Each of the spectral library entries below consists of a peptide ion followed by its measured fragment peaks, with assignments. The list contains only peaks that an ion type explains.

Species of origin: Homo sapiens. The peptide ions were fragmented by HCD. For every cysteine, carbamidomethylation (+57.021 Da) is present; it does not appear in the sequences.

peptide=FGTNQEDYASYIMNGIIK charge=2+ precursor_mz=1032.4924
101.07, 49 [immonium Q]
120.08, 420 [immonium F]
129.10, 275 [y(1)-H2O]
130.09, 126 [y(1)-NH3]
136.08, 222 [immonium Y]
147.11, 336 [y(1)]
159.08, 48 [int GT]
198.09, 89 [int TN-H2O]
205.10, 223 [b(2)]
216.10, 157 [int TN]
243.11, 228 [int NQ]
258.11, 83 [int QE]
260.20, 407 [y(2)]
285.16, 84 [int NGI]
288.13, 106 [b(3)-H2O]
306.15, 145 [b(3)]
326.15, 49 [int TNQ-H2O]
344.16, 101 [int TNQ]
372.15, 71 [int NQE]
373.28, 82 [y(3)]
401.18, 89 [int GTNQ]
402.18, 199 [b(4)-H2O]
403.16, 100 [b(4)-NH3]
416.20, 115 [int IMNG]
420.19, 278 [b(4)]
430.30, 321 [y(4)]
487.18, 49 [int NQED]
531.22, 283 [b(5)-NH3]
544.35, 428 [y(5)]
548.25, 210 [b(5)]
658.36, 56 [y(6)-NH3]
659.28, 93 [b(6)-H2O]
660.26, 133 [b(6)-NH3]
675.39, 663 [y(6)]
677.29, 85 [b(6)]
775.29, 150 [b(7)-NH3]
788.47, 414 [y(7)]
792.32, 144 [b(7)]
813.89, 83 [y(14)-H2O²⁺]
938.36, 104 [b(8)-NH3]
951.53, 386 [y(8)]
1009.40, 84 [b(9)-NH3]
1023.99, 103 [parent-NH3²⁺]
1026.41, 92 [b(9)]
1038.57, 1000 [y(9)]
1109.60, 913 [y(10)]
1255.63, 266 [y(11)-NH3]
1272.67, 495 [y(11)]
1387.70, 639 [y(12)]
1498.72, 103 [y(13)-H2O]
1516.74, 419 [y(13)]
1627.77, 93 [y(14)-NH3]
1644.79, 133 [y(14)]
Confidence in the match: 99%

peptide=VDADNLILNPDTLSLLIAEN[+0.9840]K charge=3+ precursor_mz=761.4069
187.11, 855 [a(2)]
258.14, 116 [a(3)]
262.14, 325 [y(2)]
296.12, 114 [int PDT-H2O]
314.13, 165 [int PDT]
341.22, 103 [int NLI]
373.17, 108 [y(3)-H2O]
391.19, 115 [y(3)]
429.20, 74 [int IAEN[+0.9840]]
462.22, 429 [y(4)]
575.30, 436 [y(5)]
611.27, 136 [b(6)-NH3]
627.34, 149 [int PDTLSL]
628.30, 307 [b(6)]
648.86, 283 [y(12)-H2O²⁺]
657.86, 103 [y(12)²⁺]
688.39, 529 [y(6)]
724.36, 172 [b(7)-NH3]
741.37, 128 [b(7)]
801.47, 160 [y(7)]
837.43, 104 [b(8)-NH3]
854.47, 308 [b(8)]
888.50, 1000 [y(8)]
968.51, 161 [b(9)]
1001.59, 155 [y(9)]
1102.64, 164 [y(10)]
1217.66, 122 [y(11)]
1297.69, 108 [y(12)-NH3]
1314.72, 394 [y(12)]
Confidence in the match: 99%

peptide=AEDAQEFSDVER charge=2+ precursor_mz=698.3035
101.07, 102 [immonium Q]
102.06, 320 [immonium E]
120.08, 113 [immonium F]
159.08, 140 [int DA-CO]
173.09, 620 [a(2)]
175.12, 207 [y(1)]
183.08, 27 [b(2)-H2O]
187.07, 174 [int DA]
200.10, 90 [int AQ]
201.09, 608 [b(2)]
201.12, 26 [int VE-CO]
203.07, 67 [int SD]
217.08, 69 [int ED-CO]
227.07, 58 [int ED-H2O]
229.12, 60 [int VE]
245.08, 151 [int ED]
258.11, 84 [int QE]
298.10, 135 [b(3)-H2O]
304.16, 146 [y(2)]
315.13, 153 [int DAQ]
316.11, 809 [b(3)]
329.15, 53 [int AQE]
359.16, 125 [a(4)]
387.15, 218 [b(4)]
403.23, 336 [y(3)]
444.17, 64 [int EDAQ]
496.23, 96 [y(8)-H2O²⁺]
498.18, 58 [b(5)-NH3]
515.21, 68 [b(5)]
518.26, 146 [y(4)]
605.29, 585 [y(5)]
644.25, 28 [b(6)]
734.35, 31 [y(6)-H2O]
752.36, 824 [y(6)]
863.39, 117 [y(7)-H2O]
881.40, 1000 [y(7)]
991.45, 73 [y(8)-H2O]
992.43, 228 [y(8)-NH3]
1009.46, 644 [y(8)]
1080.49, 318 [y(9)]
1178.50, 64 [y(10)-NH3]
1195.52, 484 [y(10)]
Confidence in the match: 99%

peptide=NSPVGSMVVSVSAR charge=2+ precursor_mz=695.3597
169.13, 643 [int PV-CO]
174.09, 165 [a(2)]
175.12, 115 [y(1)]
197.13, 235 [int PV]
202.08, 123 [b(2)]
246.16, 187 [y(2)]
299.14, 159 [b(3)]
333.19, 383 [y(3)]
519.29, 738 [y(5)]
571.29, 150 [int PVGSMV]
618.36, 659 [y(6)]
717.42, 652 [y(7)]
848.46, 226 [y(8)]
992.52, 1000 [y(10)]
1188.65, 152 [y(12)]
Confidence in the match: 99%

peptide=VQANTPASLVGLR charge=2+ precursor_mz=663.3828
101.07, 127 [immonium Q]
175.12, 398 [y(1)]
211.11, 375 [b(2)-NH3]
228.13, 993 [b(2)]
288.20, 62 [y(2)]
299.17, 98 [b(3)]
345.22, 112 [y(3)]
406.75, 65 [y(8)²⁺]
444.30, 86 [y(4)]
457.28, 63 [y(9)²⁺]
644.41, 89 [y(6)]
715.44, 69 [y(7)]
812.50, 1000 [y(8)]
913.55, 118 [y(9)]
1010.55, 69 [y(10)-NH3]
1027.58, 336 [y(10)]
1081.60, 69 [y(11)-NH3]
1098.63, 724 [y(11)]
Confidence in the match: 99%